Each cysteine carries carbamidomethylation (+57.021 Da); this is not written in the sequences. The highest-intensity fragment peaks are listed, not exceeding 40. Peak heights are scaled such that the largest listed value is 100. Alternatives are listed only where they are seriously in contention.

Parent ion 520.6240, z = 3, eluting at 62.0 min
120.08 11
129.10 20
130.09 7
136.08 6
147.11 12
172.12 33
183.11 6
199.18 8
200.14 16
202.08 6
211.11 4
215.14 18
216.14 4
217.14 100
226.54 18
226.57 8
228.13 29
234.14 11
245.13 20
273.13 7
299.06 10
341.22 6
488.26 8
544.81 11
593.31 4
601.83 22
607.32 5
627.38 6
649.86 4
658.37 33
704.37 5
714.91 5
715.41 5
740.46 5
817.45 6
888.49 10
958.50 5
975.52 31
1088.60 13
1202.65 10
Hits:
1) MIINLSAIRENASK, near certain, 99%
Elemental formula: C66H118N20O21S
Calculated mass: 1558.8501 Da
Mass error: +0.0 ppm
Intensity explained: 72%
Protein match: Amino acid racemase (Ferpe_0789, H9UBL2)
Measured neutral mass: 1558.850 Da
Order not shown by the fragments: R9-A12
Peaks accounted for:
a2 217.14
y12 2+ 658.37
y9 975.52
int(IN) 228.13
y11 2+ 601.83
y1-H2O 129.10
b2 245.13
int(IN-CO) 200.14
y10 1088.60
y1 147.11
y10 2+ 544.81
y2 234.14
y8 888.49
y11 1202.65
y9 2+ 488.26
y1-NH3 130.09
y7 817.45
int(IIN) 341.22
y9-NH3 958.50
y13 2+ M+1 715.41
y13 2+ 714.91
y6 704.37
y2-H2O 216.14
y11-NH3 2+ 593.31
y12-NH3 2+ 649.86

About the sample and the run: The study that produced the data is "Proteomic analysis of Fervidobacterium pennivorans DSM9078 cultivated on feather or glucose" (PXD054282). Taxonomy: Fervidobacterium pennivorans DSM 9078. Experimental condition: strain: DSM 9078; genome: CP003260. Protein cleavage by trypsin. Instrument for these spectra: Orbitrap Exploris 480.